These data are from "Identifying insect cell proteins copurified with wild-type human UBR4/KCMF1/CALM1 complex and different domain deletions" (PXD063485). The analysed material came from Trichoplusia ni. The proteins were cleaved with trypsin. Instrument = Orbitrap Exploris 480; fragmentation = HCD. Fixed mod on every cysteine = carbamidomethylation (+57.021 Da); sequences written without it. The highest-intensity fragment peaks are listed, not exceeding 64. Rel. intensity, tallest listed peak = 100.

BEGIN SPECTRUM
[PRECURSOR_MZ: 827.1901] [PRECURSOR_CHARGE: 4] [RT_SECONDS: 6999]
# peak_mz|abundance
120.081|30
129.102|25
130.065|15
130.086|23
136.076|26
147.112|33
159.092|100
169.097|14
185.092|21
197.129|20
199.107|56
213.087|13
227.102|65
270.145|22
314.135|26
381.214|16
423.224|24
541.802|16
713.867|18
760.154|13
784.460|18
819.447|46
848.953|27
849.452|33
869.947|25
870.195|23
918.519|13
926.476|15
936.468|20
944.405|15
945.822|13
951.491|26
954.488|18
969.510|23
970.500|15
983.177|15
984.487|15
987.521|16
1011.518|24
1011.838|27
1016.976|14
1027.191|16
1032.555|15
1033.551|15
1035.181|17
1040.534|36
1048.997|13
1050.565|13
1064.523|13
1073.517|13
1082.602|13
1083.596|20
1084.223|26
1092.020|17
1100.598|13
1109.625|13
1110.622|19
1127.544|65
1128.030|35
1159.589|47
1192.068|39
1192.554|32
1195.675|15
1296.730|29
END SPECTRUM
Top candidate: SSLLNRPSNILTPDTPPLDLENVSETLLEK
Match confidence: probable
Mods: none
Elemental formula: C144H241N37O51
Precursor error: -2.7 ppm
Backbone bonds with an ion: 9 of 29
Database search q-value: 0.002
Precursor neutral mass: 3304.731 Da
Ions assigned:
129.102 y1-H2O
130.086 y1-NH3
147.112 y1
270.145 b3-H2O
541.802 b10++
819.447 y7
848.953 y15++
849.452 y15++ iso1
918.519 y8
951.491 b9-H2O
969.510 b9
1032.555 y9
1033.551 y9 iso1
1082.602 b10
1195.675 b11
1296.730 b12